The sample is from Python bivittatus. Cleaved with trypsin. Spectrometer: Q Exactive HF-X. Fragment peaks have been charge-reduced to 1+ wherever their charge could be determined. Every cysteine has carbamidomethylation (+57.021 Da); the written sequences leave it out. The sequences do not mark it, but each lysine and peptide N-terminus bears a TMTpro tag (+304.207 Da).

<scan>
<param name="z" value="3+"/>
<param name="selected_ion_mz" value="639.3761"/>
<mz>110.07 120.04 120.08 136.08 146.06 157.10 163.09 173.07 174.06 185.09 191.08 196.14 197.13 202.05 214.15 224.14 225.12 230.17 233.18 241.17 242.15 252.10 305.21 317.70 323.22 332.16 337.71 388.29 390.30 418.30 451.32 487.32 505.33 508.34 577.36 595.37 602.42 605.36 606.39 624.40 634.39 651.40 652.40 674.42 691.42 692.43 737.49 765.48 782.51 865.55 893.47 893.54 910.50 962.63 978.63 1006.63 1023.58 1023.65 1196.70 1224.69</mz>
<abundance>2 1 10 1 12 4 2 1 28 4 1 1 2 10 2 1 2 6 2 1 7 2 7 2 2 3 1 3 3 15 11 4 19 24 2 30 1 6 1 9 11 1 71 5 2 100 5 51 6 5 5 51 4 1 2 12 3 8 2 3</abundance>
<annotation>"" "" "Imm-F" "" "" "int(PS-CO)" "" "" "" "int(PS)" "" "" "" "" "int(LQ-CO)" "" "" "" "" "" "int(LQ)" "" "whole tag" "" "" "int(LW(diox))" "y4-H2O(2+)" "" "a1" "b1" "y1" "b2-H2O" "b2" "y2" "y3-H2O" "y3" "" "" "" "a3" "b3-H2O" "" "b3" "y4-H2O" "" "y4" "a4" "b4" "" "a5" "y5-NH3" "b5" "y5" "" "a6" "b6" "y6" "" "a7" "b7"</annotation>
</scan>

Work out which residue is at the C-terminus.
Lysine (K)

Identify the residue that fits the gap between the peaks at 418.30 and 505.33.
Here the gap is 87.03, a match for serine (S) with its residue mass of 87.03.

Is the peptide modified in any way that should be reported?
Yes, the peptide carries dioxidation on W7.

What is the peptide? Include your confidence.
LSFLQLW(diox)PSGK
Match probability: 0.90

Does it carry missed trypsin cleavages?
Zero missed sites.

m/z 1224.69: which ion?
You are looking at b7 at m/z 1224.69, which corresponds to the first 7 residues (LSFLQLW), charge 1+.